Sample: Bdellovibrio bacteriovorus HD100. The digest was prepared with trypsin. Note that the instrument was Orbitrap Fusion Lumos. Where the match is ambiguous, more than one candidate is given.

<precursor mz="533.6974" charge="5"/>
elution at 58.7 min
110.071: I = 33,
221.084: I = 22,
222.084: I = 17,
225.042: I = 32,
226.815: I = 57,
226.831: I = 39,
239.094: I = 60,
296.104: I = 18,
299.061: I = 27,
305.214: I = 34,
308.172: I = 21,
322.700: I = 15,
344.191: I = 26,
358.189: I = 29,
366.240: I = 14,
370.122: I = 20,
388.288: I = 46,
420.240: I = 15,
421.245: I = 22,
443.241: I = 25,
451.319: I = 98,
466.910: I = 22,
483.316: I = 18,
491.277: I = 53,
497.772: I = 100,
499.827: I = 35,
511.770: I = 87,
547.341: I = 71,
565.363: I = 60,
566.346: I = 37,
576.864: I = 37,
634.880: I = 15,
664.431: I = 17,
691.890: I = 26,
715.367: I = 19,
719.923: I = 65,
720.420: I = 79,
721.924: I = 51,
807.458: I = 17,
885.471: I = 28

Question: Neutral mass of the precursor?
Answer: Take the m/z, subtract 1.00728, multiply what remains by 5, and you get 2663.451 Da.

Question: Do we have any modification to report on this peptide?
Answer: Yes, it is modified: a TMTpro tag on the N-terminus, a TMTpro tag on K14 and a TMTpro tag on K16.

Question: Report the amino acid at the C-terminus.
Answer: Residue: lysine (K).

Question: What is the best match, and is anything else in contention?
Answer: (tmtpro)-ADSHLGHLFDDGPK(tmtpro)DK(tmtpro) (prob. 99%)

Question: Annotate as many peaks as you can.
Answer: 110.071 [imm(H)], 305.214 [cleaved tag], 308.172 [internal HLG], 358.189 [b4++], 443.241 [b6++], 451.319 [y1], 491.277 [b2], 499.827 [y3++], 511.770 [b7++], 566.346 [y2], 576.864 [y5++], 691.890 [y7++], 715.367 [b4], 885.471 [b6]

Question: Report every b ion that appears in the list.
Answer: b2, b4, b6 and b7.

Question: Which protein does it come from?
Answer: peptide-methionine (R)-S-oxide reductase (Bd1365, Q6MN95), residues 119 to 134.

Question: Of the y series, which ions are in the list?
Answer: y1, y2, y3, y5 and y7.